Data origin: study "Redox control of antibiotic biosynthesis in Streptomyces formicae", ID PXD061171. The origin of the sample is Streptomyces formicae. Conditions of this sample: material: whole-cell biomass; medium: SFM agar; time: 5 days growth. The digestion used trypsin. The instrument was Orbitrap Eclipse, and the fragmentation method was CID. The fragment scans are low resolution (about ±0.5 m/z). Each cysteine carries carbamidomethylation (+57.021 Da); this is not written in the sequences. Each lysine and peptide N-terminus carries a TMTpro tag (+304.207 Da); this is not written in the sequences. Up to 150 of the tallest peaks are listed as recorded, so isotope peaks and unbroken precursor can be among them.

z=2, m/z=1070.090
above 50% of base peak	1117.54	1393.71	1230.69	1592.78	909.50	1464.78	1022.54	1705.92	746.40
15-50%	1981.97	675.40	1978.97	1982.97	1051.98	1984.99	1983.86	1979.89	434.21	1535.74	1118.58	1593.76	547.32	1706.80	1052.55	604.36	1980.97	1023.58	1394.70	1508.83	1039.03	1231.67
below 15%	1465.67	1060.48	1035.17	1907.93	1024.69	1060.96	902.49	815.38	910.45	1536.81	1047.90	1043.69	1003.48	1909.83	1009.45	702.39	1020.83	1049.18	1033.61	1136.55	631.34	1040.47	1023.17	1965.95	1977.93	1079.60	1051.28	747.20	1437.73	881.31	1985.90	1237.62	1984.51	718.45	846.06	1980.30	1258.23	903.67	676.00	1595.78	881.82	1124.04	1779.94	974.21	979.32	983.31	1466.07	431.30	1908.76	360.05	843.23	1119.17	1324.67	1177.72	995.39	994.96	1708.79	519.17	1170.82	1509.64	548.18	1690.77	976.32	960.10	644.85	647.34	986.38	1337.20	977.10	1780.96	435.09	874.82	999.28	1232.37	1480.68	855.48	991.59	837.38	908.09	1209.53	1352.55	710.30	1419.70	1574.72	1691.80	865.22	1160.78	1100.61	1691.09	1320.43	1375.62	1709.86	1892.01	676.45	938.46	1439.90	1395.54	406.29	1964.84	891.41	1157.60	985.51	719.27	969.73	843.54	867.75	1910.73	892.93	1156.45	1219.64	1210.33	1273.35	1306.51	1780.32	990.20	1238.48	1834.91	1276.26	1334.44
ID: ELGAAYLGGTSLASLAGAGR (near certain)
Modifications: only the fixed ones; Formula: C87[13C]7H156N24[15N]2O30; Share of listed intensity explained: 58%; Bond coverage: 17 of 19; Protein's organism: Streptomyces formicae; Measured neutral mass: 2138.165 Da
Peak annotations:
406.29: a1
431.30: y5
434.21: b1
435.09: b1 13C
547.32: b2
548.18: b2 13C
604.36: b3
631.34: y7
647.34: a4
675.40: b4
702.39: y8
718.45: a5
746.40: b5
815.38: y9
891.41: b6-H2O
902.49: y10
903.67: y10 13C
909.50: b6
910.45: b6 13C
985.51: y11-H2O
1003.48: y11
1022.54: b7
1060.48: y12
1060.96: precursor-H2O++
1079.60: b8
1100.61: y13-NH3
1117.54: y13
1136.55: b9
1219.64: b10-H2O
1230.69: y14
1231.67: y14 13C
1237.62: b10
1238.48: b10 13C
1324.67: b11
1375.62: y15-H2O
1393.71: y15
1394.70: y15 13C
1419.70: b12-H2O
1437.73: b12
1464.78: y16
1465.67: y16 13C
1508.83: b13
1509.64: b13 13C
1535.74: y17
1536.81: y17 13C
1574.72: y18-H2O
1592.78: y18
1593.76: y18 13C
1595.78: b14
1705.92: y19
1706.80: y19 13C
1779.94: b16
1907.93: b18
1908.76: b18 13C